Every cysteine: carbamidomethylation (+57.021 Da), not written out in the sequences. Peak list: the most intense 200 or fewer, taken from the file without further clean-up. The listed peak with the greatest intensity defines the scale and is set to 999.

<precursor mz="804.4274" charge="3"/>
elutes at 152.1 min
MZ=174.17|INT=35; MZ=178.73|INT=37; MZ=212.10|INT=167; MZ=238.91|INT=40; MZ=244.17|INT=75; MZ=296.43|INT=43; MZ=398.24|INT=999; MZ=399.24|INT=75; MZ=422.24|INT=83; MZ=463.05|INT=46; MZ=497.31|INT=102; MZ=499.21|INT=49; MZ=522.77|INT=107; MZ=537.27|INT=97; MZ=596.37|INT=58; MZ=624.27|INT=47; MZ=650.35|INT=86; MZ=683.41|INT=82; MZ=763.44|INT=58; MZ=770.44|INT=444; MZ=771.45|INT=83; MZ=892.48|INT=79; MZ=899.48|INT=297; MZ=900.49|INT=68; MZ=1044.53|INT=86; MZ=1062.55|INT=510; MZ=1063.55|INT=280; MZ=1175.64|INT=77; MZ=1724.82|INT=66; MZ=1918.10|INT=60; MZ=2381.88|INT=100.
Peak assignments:
PN internal 212.10
y2 244.17
y4 398.24
y4 13C 399.24
PNPI internal 422.24
y5 497.31
y10-18(2+) 522.77
PNPID internal 537.27
y6 596.37
PNPIDL internal 650.35
y7 683.41
y8 770.44
y8 13C 771.45
y9 899.48
y9 13C 900.49
y10-18 1044.53
y10 1062.55
y10 13C 1063.55
Proposed sequence: GVPNPIDLLESTLYESSVVPGPK
Certainty: good
Mods: none
Calculated monoisotopic mass: 2410.2632 Da
Precursor error: -1.2 ppm
Share of listed intensity explained: 83%
Bond coverage: 8 of 22
Taxon: Mus musculus

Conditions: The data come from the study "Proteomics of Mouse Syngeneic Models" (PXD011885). The sample derives from Mus musculus. Recorded for this sample: strain: 4T1; tumor type: breast cancer; extract: membrane-enriched fraction. Digestion of the proteins employed trypsin. Which instrument and fragmentation? Q Exactive and HCD.